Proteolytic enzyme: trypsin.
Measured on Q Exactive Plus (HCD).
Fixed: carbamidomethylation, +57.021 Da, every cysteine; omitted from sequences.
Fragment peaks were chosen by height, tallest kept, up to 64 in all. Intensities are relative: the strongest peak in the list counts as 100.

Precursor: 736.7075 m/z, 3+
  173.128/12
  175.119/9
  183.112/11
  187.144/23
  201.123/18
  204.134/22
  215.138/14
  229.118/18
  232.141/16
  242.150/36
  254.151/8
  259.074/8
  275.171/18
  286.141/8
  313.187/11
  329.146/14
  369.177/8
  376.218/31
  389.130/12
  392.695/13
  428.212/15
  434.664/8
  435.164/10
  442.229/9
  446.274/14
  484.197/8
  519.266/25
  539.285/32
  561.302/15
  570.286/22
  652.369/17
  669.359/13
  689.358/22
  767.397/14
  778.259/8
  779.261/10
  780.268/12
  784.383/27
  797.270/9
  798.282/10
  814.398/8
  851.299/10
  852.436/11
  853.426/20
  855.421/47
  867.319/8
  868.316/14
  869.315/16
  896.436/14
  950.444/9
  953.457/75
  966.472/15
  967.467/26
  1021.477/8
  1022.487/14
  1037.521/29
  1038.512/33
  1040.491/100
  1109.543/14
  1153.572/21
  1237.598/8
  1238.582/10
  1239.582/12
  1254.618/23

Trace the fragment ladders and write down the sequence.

For precursor m/z 736.7075 and charge 3+: neutral mass 2207.101 Da.

y series, reading in from the C-terminus, initial value water plus a proton (19.018):
y2 204.134: +185.116 = a mass that would fit G + K
y3 275.171: +71.037 = A
y4 376.218: +101.047 = T
y5 539.285: +163.067 = Y
y6 652.369: +113.084 = L/I
y7 767.397: +115.028 = D
y8 896.436: +129.039 = E
y9 953.457: +57.021 = G
y10 1040.491: +87.034 = S
y11 1153.572: +113.081 = L/I
y12 1254.618: +101.046 = T
Going from the last y ion to the whole peptide (MH+): 953.49 = an unread stretch

b ions read from the N-terminal end; the starting point is a proton (1.007):
b2 242.150: +241.143 = a mass that would fit L/I + Q
b3 313.187: +71.037 = A
b4 442.229: +129.042 = E
b5 570.286: +128.057 = Q
b6 669.359: +99.073 = V
b7 784.383: +115.024 = D
b8 855.421: +71.038 = A

Across the two ladders, b 855.421 to the complement of y 1254.618: 99.08 = V

Together the steps give [241.143 Da]AEQVDAVTLSGEDLYTA[185.116 Da], with each open stretch written as its mass. I and L are not distinguished.

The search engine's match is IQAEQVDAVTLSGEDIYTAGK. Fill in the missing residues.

241.143: IQ, 241.143 by calculation
185.116: GK, 185.116 by calculation
Peptide mass: 2207.096 Da (calculated).

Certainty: confident
Identified fragments:
1040.491	y10
953.457	y9
855.421	b8
242.150	b2
1038.512	b10-NH3
539.285	y5
376.218	y4
1037.521	b10-H2O
784.383	b7
187.144	TL-CO internal
1254.618	y12
204.134	y2
570.286	b5
1153.572	y11
201.123	VT internal
275.171	y3
229.118	DI internal
652.369	y6
428.212	AEQV internal
767.397	y7
215.138	TL internal
1022.487	y10-H2O
329.146	QAE internal
896.436	y8
669.359	b6
173.128	VT-CO internal
389.130	SGED internal
183.112	VT-H2O internal
313.187	b3
442.229	b4
286.141	VDA internal
1237.598	y12-NH3